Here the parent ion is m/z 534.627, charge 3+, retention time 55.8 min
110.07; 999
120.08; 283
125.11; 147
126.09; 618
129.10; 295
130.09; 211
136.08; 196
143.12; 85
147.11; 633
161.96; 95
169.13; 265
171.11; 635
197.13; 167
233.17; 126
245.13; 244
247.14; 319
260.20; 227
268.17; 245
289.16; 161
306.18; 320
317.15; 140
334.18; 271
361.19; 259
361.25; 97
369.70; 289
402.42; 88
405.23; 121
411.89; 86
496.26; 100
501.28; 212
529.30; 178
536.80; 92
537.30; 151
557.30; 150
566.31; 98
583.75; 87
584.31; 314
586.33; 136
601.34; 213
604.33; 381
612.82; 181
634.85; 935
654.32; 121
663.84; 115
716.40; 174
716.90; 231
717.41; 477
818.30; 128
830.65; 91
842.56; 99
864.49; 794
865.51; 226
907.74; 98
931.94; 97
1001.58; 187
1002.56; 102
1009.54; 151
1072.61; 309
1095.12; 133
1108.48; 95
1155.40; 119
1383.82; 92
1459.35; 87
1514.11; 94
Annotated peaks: 147.11 y1 +K, 260.20 y2 +L, 361.25 y3 +T, 604.33 y5 +DQ, 717.41 y6 +I, 864.49 y7 +F, 501.28 y8++ +H, 536.80 y9++ +A, 586.33 y10++ +V, 634.85 y11++ +P, 716.40 y12++ +Y, 171.11 b1 +(+42.01)-K, 334.18 b2 +Y, 601.34 b5 +PVA, 369.70 b6++ +H, 557.30 b9++ +FID, 129.10 y1-H2O, 130.09 y1-NH3, 317.15 b2-NH3, 584.31 b5-NH3, 361.19 b6-NH3++, 612.82 b10-NH3++, 143.12 a1, 306.18 a2, 169.13 internal-PV-CO, 197.13 internal-PV, 268.17 internal-PVA, 405.23 internal-PVAH, 110.07 immonium H, 120.08 immonium F, 136.08 immonium Y, 716.90 y12++ M+1
Peptide: (+42.01)-KYPVAHFIDQTLK
Confidence in the match: 0.99
Modified residues: acetylation on the N-terminus; Theoretical neutral mass: 1600.8613 Da; Backbone bonds with an ion: 12 of 12; From protein: Plasma protease C1 inhibitor (SERPING1, P05155); Location: 329-341; Protein's organism: Homo sapiens; Precursor neutral mass: 1600.859 Da; Order taken from the database: none

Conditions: Sample: Homo sapiens. The sample was digested using trypsin. Fragment ions were generated by HCD.